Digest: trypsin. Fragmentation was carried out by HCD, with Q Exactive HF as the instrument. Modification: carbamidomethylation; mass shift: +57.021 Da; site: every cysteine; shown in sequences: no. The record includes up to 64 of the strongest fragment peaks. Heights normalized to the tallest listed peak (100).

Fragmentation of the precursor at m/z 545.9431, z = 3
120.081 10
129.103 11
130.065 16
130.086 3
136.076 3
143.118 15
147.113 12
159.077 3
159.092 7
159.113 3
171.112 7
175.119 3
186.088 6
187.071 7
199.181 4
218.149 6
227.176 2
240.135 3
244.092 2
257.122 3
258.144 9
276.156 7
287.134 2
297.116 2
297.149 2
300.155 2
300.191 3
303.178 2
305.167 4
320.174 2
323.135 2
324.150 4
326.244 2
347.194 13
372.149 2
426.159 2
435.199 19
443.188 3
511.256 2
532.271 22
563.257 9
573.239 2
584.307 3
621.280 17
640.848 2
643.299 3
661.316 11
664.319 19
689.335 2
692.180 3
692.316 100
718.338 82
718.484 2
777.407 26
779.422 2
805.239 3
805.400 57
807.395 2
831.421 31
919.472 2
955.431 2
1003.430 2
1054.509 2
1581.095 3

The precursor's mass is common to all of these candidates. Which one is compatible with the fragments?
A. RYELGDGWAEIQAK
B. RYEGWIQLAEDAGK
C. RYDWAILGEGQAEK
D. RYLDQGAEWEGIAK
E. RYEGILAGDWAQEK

C: RYDWAILGEGQAEK.

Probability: 99%
Labelled peaks: {"129.103": "y1-H2O", "130.086": "y1-NH3", "136.076": "Imm-Y", "143.118": "internal LG-CO", "147.113": "y1", "159.077": "internal GE-CO", "159.092": "Imm-W", "171.112": "internal LG", "186.088": "internal GQ", "187.071": "internal GE", "199.181": "internal IL-CO", "227.176": "internal IL", "244.092": "internal GEG", "258.144": "y2-H2O", "276.156": "y2", "300.155": "internal LGE", "320.174": "b2", "347.194": "y3", "372.149": "internal GEGQ", "435.199": "b3", "532.271": "y5", "621.280": "b4", "643.299": "y6-H2O", "661.316": "y6", "664.319": "a5", "692.316": "b5", "718.338": "y7", "777.407": "a6", "805.400": "b6", "831.421": "y8"}